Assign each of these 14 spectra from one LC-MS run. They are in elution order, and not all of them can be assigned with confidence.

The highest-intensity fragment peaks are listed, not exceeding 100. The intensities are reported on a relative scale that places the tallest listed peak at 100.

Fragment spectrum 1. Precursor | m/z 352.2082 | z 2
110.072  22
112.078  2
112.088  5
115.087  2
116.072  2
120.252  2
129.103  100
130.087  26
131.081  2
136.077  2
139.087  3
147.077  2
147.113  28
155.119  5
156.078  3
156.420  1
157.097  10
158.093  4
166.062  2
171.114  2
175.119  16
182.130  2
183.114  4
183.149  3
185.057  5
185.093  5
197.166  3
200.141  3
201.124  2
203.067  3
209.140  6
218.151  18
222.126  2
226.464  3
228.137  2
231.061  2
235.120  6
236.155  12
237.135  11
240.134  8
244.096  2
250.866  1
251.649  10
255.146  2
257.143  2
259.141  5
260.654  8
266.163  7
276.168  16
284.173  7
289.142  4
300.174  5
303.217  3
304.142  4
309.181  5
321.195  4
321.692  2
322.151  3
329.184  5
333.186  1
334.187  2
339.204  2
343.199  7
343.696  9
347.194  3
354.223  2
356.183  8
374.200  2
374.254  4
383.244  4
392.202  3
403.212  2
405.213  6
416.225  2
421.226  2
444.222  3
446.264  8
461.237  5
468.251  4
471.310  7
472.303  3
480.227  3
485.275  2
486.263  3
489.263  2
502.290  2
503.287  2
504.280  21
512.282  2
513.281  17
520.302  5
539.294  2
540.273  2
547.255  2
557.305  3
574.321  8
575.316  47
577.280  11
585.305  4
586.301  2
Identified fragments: no assignments
ID: no peptide assigned

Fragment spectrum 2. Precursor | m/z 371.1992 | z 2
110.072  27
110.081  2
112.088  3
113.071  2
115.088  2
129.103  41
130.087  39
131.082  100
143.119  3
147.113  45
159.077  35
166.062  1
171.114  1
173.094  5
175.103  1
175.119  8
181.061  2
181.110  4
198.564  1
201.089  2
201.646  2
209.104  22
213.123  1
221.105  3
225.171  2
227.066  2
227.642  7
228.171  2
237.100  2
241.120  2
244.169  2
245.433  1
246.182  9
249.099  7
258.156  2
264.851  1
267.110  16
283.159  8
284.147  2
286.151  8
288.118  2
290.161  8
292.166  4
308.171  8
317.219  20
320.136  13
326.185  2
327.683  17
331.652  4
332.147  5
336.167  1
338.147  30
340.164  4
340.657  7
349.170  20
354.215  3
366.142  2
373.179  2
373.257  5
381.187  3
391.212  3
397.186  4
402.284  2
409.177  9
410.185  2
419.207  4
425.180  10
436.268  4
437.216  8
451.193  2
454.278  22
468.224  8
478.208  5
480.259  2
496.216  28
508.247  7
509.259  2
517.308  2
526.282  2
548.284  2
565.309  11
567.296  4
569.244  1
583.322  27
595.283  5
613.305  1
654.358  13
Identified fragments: y_1 = 147.113 | y_3 = 317.219 | y_4 = 454.278 | y_4^2 = 227.642 | y_5 = 583.322 | y_5^2 = 292.166 | b_2 = 159.077 | b_3 = 288.118 | b_4 = 425.180 | b_6 = 595.283 | y_1-18 = 129.103 | y_1-17 = 130.087 | y_4-18 = 436.268 | y_5-18 = 565.309 | y_5-18^2 = 283.159 | a_2 = 131.082 | a_4 = 397.186 | int GI-28 = 143.119 | int GI = 171.114 | int EH-18 = 249.099 | int EH = 267.110 | int HGI = 308.171 | int EHGI = 437.216 | H immonium = 110.072
ID: ASEHGIK (confidence 0.20); alternatively SAEHGIK (confidence 0.05)
These differ by one swap of neighbours.

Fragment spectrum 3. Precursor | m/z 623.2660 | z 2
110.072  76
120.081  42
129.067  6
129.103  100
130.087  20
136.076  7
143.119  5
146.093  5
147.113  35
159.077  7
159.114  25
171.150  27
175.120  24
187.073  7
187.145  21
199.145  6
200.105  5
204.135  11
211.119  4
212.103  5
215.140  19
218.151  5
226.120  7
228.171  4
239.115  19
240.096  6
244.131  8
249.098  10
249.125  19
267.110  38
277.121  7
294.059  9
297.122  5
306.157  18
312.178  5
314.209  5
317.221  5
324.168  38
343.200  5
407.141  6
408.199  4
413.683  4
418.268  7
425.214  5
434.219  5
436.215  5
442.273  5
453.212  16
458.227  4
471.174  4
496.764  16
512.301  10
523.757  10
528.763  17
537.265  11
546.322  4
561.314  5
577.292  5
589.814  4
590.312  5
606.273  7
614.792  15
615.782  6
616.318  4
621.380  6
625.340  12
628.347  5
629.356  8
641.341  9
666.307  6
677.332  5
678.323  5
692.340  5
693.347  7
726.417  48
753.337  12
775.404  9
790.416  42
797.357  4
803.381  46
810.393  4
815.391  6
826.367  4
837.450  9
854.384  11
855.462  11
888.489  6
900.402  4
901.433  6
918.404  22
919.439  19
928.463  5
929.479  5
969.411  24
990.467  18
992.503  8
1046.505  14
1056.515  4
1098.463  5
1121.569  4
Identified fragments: no assignments
ID: unassigned

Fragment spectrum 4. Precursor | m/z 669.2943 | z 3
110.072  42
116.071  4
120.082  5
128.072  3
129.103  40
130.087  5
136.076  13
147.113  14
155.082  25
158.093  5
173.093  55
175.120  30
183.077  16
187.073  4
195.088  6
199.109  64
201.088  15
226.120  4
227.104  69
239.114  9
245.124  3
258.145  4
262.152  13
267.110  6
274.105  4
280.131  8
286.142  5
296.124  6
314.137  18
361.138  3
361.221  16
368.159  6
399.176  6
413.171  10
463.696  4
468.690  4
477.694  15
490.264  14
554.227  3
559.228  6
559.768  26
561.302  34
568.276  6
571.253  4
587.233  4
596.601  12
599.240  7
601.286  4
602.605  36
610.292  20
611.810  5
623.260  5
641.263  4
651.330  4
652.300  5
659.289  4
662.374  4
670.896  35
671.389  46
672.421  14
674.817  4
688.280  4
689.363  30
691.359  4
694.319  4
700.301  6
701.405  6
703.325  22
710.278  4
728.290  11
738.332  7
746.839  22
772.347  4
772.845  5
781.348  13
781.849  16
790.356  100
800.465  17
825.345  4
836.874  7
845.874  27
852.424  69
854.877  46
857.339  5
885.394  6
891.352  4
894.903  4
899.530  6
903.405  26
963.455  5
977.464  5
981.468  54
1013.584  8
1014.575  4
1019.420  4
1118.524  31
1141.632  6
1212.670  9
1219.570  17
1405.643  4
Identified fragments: y_1 = 175.120 | y_2 = 262.152 | y_3 = 361.221 | y_4 = 490.264 | y_5 = 561.302 | y_6 = 689.363 | y_7 = 852.424 | y_8 = 981.468 | y_9 = 1118.524 | y_9^2 = 559.768 | y_10 = 1219.570 | y_10^2 = 610.292 | y_11^2 = 674.817 | y_12 = 1405.643 | y_12^2 = 703.325 | y_13^2 = 746.839 | y_14^2 = 790.356 | y_15^2 = 854.877 | y_16^2 = 903.405 | y_16^3 = 602.605 | b_2 = 201.088 | y_1-17 = 158.093 | y_2-17 = 245.124 | y_8-18 = 963.455 | y_10-18^2 = 601.286 | y_12-18^2 = 694.319 | y_13-17^2 = 738.332 | y_14-18^2 = 781.348 | y_14-17^2 = 781.849 | y_15-18^2 = 845.874 | b_2-18 = 183.077 | b_3-18 = 280.131 | a_2 = 173.093 | int GE = 187.073 | int PE-28 = 199.109 | int PE = 227.104 | int TH = 239.114 | int HE = 267.110 | int SGE = 274.105 | int PES-18 = 296.124 | int PES = 314.137 | int ESSG = 361.138 | int ETH = 368.159 | int PESSGE = 587.233 | H immonium = 110.072 | Y immonium = 136.076
ID: EAPESSGETHEYQAEVSR (confidence 0.99)

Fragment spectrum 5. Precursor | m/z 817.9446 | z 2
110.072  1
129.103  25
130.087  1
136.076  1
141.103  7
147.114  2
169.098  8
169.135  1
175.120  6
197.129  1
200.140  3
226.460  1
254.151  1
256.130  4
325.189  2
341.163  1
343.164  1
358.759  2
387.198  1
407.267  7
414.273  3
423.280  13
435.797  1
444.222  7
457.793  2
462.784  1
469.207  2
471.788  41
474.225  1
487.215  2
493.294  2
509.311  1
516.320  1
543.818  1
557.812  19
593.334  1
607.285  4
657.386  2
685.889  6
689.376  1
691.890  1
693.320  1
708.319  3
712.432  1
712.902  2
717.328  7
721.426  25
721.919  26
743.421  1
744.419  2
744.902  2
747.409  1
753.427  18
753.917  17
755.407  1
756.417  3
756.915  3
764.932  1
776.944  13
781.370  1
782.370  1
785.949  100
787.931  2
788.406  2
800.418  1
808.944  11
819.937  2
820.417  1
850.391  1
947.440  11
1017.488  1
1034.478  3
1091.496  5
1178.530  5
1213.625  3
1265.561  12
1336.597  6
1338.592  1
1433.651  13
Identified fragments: no assignments
ID: unassigned

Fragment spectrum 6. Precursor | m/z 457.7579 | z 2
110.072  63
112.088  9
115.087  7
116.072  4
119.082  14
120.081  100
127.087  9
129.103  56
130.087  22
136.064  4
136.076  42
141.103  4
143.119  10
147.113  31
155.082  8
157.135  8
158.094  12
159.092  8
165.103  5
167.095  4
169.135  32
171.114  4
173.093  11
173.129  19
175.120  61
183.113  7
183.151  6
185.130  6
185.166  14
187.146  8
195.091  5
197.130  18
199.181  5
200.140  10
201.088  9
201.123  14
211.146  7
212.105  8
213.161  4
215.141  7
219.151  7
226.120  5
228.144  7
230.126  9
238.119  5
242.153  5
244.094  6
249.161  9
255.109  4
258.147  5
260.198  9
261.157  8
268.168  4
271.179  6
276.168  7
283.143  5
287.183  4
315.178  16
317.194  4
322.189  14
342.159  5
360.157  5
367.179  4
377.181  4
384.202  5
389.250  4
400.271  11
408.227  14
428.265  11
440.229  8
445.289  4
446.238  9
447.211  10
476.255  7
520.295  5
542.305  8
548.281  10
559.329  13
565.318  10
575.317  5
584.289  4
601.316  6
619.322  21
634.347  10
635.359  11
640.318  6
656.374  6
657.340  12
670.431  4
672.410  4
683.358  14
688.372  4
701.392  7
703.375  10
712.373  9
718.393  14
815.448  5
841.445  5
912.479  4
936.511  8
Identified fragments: y_1 = 147.113 | y_2 = 261.157 | y_4 = 548.281 | y_5 = 619.322 | y_6 = 718.393 | y_7 = 815.448 | y_7^2 = 408.227 | b_2 = 197.130 | y_1-18 = 129.103 | y_1-17 = 130.087 | y_5-18 = 601.316 | a_2 = 169.135 | W immonium = 159.092
ID: VPVATWNK (confidence 0.90)

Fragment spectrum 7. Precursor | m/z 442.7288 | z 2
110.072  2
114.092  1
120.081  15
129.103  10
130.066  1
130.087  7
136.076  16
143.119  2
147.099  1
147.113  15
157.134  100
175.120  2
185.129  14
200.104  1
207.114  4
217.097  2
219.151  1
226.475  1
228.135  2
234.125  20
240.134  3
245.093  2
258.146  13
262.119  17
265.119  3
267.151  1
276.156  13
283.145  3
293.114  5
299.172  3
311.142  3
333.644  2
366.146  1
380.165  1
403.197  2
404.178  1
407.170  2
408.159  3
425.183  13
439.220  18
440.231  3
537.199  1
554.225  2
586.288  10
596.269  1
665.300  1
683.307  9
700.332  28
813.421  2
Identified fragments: y_1 = 147.113 | y_2 = 276.156 | y_3 = 439.220 | y_4 = 586.288 | y_5 = 700.332 | y_6 = 813.421 | b_2 = 185.129 | b_3 = 299.172 | y_1-18 = 129.103 | y_1-17 = 130.087 | y_2-18 = 258.146 | y_5-17 = 683.307 | a_2 = 157.134 | int IN = 228.135 | int NF-28 = 234.125 | int NF = 262.119 | int YE-28 = 265.119 | int FY-28 = 283.145 | int YE = 293.114 | int FY = 311.142 | int NFY = 425.183 | int NFYE = 554.225 | F immonium = 120.081 | Y immonium = 136.076
ID: AINFYEK (confidence 0.95)

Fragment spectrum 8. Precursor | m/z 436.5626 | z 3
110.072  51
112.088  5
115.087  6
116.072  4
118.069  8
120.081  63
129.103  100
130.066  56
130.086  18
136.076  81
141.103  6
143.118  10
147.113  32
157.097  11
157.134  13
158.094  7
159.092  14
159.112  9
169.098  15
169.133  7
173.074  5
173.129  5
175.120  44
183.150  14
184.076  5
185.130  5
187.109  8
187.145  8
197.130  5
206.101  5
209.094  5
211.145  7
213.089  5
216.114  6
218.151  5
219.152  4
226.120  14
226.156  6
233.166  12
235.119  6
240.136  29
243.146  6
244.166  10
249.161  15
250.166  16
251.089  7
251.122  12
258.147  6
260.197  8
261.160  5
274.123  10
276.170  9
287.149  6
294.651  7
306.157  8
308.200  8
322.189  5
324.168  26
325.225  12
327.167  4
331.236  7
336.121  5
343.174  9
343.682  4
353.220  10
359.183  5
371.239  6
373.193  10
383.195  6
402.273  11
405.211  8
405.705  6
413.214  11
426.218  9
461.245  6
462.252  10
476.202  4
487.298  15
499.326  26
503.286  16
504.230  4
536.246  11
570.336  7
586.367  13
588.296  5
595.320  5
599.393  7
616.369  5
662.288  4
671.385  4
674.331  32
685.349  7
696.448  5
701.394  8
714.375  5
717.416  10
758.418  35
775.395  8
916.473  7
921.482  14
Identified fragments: y_1 = 147.113 | y_2 = 260.197 | y_3 = 331.236 | y_4 = 402.273 | y_5 = 499.326 | y_5^2 = 250.166 | b_2 = 187.109 | b_3 = 324.168 | b_5 = 536.246 | y_1-18 = 129.103 | y_1-17 = 130.086 | b_2-18 = 169.098 | b_3-18 = 306.157 | a_2 = 159.112 | int PAA = 240.136 | int SPAA = 327.167 | int PAAI = 353.220 | H immonium = 110.072 | W immonium = 159.092
ID: SVHPDWSPAAIK (confidence 0.95); alternatively SVHPDWSPAALK (confidence 0.05)
I/L variants: identical fragment masses.

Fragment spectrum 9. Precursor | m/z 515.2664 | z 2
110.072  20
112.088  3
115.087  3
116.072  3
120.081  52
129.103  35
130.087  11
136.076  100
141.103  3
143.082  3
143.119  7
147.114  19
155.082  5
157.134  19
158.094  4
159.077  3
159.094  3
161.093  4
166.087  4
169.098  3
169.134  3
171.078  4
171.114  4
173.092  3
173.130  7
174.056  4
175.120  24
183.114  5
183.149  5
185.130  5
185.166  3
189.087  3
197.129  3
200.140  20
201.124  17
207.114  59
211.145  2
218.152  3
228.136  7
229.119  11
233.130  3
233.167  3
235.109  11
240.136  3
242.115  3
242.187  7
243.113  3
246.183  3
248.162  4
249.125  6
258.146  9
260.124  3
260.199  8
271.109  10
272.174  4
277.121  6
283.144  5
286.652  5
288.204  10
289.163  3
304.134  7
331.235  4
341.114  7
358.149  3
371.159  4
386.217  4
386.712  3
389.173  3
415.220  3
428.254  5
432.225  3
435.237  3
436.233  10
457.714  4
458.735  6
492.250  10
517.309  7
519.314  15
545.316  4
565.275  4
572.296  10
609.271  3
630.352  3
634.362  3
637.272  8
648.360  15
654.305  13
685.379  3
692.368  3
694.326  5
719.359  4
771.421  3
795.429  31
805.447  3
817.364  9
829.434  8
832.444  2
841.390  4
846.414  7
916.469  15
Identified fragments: y_1 = 147.114 | y_2 = 260.199 | y_3 = 331.235 | y_5 = 519.314 | y_6 = 648.360 | y_7 = 795.429 | b_2 = 235.109 | y_1-18 = 129.103 | y_1-17 = 130.087 | y_2-18 = 242.187 | y_6-18 = 630.352 | a_2 = 207.114 | int STA-18 = 242.115 | int STA = 260.124 | F immonium = 120.081 | Y immonium = 136.076
ID: AYFESTALK (confidence 0.85)

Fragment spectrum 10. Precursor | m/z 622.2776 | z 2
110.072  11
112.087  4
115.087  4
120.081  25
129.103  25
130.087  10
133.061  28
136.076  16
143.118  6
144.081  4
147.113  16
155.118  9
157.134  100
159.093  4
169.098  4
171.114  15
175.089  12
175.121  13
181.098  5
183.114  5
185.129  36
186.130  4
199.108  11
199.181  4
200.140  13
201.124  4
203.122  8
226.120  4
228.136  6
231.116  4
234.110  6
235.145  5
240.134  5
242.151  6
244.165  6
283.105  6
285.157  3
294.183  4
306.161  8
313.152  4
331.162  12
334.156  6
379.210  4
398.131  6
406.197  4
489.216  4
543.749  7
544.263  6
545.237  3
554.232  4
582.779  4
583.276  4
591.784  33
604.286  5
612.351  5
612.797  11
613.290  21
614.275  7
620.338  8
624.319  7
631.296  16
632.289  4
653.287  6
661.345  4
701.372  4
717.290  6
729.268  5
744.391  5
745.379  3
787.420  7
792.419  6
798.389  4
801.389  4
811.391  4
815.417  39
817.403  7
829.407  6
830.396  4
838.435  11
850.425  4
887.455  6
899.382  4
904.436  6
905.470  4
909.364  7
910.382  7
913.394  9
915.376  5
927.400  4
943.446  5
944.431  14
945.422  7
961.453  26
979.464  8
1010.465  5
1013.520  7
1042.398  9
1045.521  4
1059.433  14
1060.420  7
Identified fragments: no assignments
ID: not identified

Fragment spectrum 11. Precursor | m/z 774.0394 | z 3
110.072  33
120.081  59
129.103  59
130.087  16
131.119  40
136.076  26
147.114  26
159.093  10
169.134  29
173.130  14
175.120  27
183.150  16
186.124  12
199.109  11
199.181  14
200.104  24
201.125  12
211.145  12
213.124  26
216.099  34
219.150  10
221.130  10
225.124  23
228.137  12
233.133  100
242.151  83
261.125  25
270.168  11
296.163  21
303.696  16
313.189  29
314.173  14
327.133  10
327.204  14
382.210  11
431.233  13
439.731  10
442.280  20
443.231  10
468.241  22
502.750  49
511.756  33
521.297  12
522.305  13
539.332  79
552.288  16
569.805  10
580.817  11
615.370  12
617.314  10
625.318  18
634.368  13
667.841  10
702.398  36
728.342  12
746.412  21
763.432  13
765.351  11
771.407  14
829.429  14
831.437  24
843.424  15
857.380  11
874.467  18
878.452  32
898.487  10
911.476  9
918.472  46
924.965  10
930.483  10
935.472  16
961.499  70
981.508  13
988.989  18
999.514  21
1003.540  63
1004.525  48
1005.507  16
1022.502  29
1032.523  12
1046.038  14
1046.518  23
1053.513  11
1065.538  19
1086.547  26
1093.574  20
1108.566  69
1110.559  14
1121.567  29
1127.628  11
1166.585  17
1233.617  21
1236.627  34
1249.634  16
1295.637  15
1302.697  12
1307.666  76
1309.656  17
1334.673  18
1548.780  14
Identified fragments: no assignments
ID: no reliable match

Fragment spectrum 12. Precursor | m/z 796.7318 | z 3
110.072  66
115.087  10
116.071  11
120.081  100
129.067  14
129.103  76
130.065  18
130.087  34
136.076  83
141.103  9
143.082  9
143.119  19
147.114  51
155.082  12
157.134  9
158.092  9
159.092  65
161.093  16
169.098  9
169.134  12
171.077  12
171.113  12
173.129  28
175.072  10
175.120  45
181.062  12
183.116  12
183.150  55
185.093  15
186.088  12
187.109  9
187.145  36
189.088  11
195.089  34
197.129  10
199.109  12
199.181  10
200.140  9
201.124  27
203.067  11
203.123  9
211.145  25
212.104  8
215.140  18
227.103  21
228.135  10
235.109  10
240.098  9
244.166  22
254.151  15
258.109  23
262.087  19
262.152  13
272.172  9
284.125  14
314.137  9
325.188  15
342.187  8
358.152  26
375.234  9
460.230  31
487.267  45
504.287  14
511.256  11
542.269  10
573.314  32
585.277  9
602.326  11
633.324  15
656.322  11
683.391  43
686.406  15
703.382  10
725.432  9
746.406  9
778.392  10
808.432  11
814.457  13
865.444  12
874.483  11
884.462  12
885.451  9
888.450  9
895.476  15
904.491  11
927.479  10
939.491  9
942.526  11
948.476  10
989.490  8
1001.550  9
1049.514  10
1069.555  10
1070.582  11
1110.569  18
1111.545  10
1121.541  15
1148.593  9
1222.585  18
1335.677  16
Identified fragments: no assignments
ID: no confident match

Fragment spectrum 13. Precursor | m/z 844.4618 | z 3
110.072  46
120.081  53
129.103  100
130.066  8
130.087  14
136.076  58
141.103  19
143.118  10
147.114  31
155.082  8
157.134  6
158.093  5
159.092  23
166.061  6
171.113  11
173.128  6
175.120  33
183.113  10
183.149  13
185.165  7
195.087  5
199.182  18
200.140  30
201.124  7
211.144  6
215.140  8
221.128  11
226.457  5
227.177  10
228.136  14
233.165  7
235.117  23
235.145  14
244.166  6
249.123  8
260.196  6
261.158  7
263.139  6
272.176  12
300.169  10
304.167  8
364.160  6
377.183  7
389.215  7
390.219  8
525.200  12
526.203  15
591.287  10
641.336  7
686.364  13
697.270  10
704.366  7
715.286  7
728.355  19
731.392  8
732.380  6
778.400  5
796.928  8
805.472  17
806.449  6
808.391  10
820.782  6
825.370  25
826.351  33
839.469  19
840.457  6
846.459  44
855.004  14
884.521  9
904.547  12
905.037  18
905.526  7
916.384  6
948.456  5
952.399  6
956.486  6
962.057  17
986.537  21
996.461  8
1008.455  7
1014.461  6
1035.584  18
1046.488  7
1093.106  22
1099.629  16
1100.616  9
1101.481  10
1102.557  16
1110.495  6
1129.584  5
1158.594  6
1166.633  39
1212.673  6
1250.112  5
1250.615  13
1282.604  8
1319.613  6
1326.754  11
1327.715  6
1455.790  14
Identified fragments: y_1 = 175.120 | y_14^2 = 805.472 | y_15^2 = 855.004 | y_16^2 = 904.547 | y_17^2 = 962.057 | y_18^2 = 1035.584 | y_19^2 = 1093.106 | y_20^2 = 1166.633 | b_2 = 200.140 | y_1-17 = 158.093 | b_2-17 = 183.113 | b_5-18 = 591.287 | int FDFD = 525.200 | H immonium = 110.072 | F immonium = 120.081 | Y immonium = 136.076
ID: AKFDFDVVGHYARPEVLSLIVR (confidence 0.90)

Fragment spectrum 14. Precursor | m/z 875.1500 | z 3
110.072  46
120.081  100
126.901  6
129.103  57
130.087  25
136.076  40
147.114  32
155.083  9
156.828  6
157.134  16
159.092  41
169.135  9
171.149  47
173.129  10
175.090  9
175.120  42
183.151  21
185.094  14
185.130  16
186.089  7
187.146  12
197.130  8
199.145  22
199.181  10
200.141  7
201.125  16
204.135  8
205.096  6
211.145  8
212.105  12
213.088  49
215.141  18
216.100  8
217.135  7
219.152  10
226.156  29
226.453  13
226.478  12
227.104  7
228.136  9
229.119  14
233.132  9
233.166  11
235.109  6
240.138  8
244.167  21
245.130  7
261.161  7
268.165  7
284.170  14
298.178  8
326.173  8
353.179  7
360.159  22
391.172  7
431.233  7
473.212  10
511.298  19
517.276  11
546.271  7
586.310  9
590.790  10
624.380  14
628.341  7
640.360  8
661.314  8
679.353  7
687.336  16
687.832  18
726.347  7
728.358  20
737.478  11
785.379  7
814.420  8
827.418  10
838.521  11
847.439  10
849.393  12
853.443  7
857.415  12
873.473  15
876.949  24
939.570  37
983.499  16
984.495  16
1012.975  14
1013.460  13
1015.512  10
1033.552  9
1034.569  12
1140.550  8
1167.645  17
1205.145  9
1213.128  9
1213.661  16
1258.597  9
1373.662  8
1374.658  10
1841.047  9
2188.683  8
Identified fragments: y_1 = 147.114 | y_2 = 284.170 | y_4 = 511.298 | y_5 = 624.380 | y_6 = 737.478 | y_7 = 838.521 | y_8 = 939.570 | y_16 = 1841.047 | y_21^2 = 1213.128 | b_2 = 199.145 | y_1-18 = 129.103 | y_1-17 = 130.087 | b_10-17 = 1033.552 | a_2 = 171.149 | int PDF = 360.159 | H immonium = 110.072 | F immonium = 120.081
ID: VVPDFPKPGIMFQDITTLLLNHK (confidence 0.90)

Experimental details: Enzymatic digestion was performed using trypsin. The data were collected using HCD fragmentation.